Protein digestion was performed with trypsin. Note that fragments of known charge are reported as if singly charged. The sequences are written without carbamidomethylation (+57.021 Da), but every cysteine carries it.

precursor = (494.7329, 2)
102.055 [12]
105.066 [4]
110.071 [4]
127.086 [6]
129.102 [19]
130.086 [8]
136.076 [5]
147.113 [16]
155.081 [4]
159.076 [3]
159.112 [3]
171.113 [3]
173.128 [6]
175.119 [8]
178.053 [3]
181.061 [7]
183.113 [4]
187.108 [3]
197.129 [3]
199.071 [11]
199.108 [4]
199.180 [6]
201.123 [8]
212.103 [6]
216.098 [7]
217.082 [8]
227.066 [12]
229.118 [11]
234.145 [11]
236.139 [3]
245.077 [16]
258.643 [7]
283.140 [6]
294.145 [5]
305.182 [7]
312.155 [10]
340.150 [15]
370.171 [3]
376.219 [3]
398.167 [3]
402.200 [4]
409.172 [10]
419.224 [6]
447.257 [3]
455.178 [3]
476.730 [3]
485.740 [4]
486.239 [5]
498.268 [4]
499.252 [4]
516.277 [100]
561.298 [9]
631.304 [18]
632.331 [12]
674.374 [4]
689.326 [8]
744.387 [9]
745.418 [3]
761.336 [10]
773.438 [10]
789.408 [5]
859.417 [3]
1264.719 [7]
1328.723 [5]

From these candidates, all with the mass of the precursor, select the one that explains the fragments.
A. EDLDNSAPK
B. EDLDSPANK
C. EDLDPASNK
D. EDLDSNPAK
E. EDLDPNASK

Option: E; peptide: EDLDPNASK.

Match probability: 99%
Interpreted peaks: 102.055 is a1, 129.102 is y1-H2O, 130.086 is y1-NH3, 147.113 is y1, 159.076 is int(AS), 201.123 is int(DL-CO), 212.103 is int(PN), 217.082 is a2, 227.066 is b2-H2O, 229.118 is int(DL), 234.145 is y2, 245.077 is b2, 258.643 is y5^2+, 283.140 is int(PNA), 305.182 is y3, 340.150 is b3-H2O, 370.171 is int(PNAS), 398.167 is int(DPNA), 402.200 is y4-NH3, 419.224 is y4, 455.178 is b4-H2O, 498.268 is y5-H2O, 499.252 is y5-NH3, 516.277 is y5, 631.304 is y6, 744.387 is y7, 859.417 is y8